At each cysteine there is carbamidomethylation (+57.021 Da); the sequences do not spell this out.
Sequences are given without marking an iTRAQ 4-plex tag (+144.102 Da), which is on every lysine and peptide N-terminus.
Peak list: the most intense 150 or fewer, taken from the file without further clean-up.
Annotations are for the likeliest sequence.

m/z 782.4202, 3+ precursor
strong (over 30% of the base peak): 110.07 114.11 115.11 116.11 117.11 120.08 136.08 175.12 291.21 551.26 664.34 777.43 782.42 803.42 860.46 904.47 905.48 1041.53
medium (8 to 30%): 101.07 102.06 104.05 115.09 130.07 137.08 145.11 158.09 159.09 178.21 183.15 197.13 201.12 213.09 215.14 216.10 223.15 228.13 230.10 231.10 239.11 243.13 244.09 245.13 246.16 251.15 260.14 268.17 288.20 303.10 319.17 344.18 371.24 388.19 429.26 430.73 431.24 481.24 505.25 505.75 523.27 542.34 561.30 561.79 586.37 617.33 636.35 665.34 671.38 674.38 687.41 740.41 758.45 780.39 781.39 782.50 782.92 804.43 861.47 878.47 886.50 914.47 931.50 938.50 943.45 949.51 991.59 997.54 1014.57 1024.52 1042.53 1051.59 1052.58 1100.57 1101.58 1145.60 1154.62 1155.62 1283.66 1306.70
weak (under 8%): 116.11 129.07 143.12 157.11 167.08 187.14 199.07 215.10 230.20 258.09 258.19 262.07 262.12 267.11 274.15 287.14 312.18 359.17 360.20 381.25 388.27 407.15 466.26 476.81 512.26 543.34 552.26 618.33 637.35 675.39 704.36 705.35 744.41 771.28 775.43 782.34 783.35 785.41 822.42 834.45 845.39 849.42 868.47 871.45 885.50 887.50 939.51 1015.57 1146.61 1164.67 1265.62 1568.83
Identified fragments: y1 (175.12), y3 (319.17), y5 (561.30), y6 (674.38), y7 (803.42), y8 (904.47), y9 (1041.53), y10 (1154.62), y11 (1283.66), y14 (1568.83), b1 (260.14), b2 (388.19), b3 (551.26), b4 (664.34), b5 (777.43), b6 (878.47), b7 (949.51), y1-18 (157.11), y1-17 (158.09), y4-17^2 (216.10), y7-18 (785.41), y9-18^2 (512.26), b6-18 (860.46), b7-18 (931.50), a2 (360.20), a3 (523.27), a4 (636.35), p^3 (782.42), int(LT-28) (187.14), int(LT-18) (197.13), int(TE-18) (213.09), int(LT) (215.14), int(LH-28) (223.15), int(TE) (231.10), int(HT) (239.11), int(LE) (243.13), int(LH) (251.15), int(TEL) (344.18), int(ELHT) (481.24), imm. Q (101.07), imm. E (102.06), imm. H (110.07), imm. Y (136.08), tag ion (145.11), reporter ion (114.11), reporter ion (115.11), reporter ion (116.11), reporter ion (116.11), reporter ion (117.11), imm. Y M+1 (137.08), b3 M+1 (552.26), a4 M+1 (637.35), b4 M+1 (665.34), y6 M+1 (675.39), y7 M+1 (804.43), b6-18 M+1 (861.47), y8 M+1 (905.48), y9 M+1 (1042.53), y10 M+1 (1155.62)
Rank 1: DQYLLTALELHTELLESGR
How sure: secure
Other candidates: nothing close
Intensity explained: 60%; Backbone bonds with an ion: 16 of 18; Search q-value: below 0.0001; Protein's organism: Mus musculus; Neutral mass: 2344.239 Da; Order taken from the database: L15-E16, S17-G18

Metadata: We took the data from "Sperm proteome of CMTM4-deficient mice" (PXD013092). The origin of the sample is Mus musculus. Proteolysis: trypsin. The mass spectrometer used for acquisition was Q Exactive.